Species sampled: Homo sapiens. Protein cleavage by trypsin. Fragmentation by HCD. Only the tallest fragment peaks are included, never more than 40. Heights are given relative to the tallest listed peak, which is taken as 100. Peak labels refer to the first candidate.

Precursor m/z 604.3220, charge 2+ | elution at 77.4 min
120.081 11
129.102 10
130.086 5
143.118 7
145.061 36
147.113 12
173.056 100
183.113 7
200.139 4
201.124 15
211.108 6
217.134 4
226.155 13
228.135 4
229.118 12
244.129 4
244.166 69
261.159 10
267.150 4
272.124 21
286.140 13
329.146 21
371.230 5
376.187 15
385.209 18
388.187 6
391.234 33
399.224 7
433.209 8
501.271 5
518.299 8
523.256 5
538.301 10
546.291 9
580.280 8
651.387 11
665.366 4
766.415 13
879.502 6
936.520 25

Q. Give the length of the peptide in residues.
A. Residue count: 10.

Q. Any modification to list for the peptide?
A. Yes, this peptide has carbamylation on the N-terminus.

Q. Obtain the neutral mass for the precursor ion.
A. 1206.629 Da; that is (m/z − 1.00728) times 2.

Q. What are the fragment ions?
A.
b1: 173.06
y2: 244.17
a1: 145.06
y3: 391.23
y8: 936.52
b3: 329.15
b2: 272.12
int(VGLD): 385.21
int(LD-CO): 201.12
int(DLF): 376.19
y2-H2O: 226.16
y6: 766.42
int(GLD): 286.14
y1: 147.11
int(LD): 229.12
Imm-F: 120.08
y5: 651.39
y1-H2O: 129.10
int(LF): 261.16
y4: 538.30
y9++: 518.30
int(GLDL): 399.22
y7: 879.50
int(DLFF): 523.26
y1-NH3: 130.09
a2: 244.13

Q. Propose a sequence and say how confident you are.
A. [Carbamyl]-EVGLDLFFPK, 0.99

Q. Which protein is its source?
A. Protein-tyrosine kinase 2-beta (PTK2B, Q14289), residues 207 to 216.

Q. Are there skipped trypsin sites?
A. No missed sites.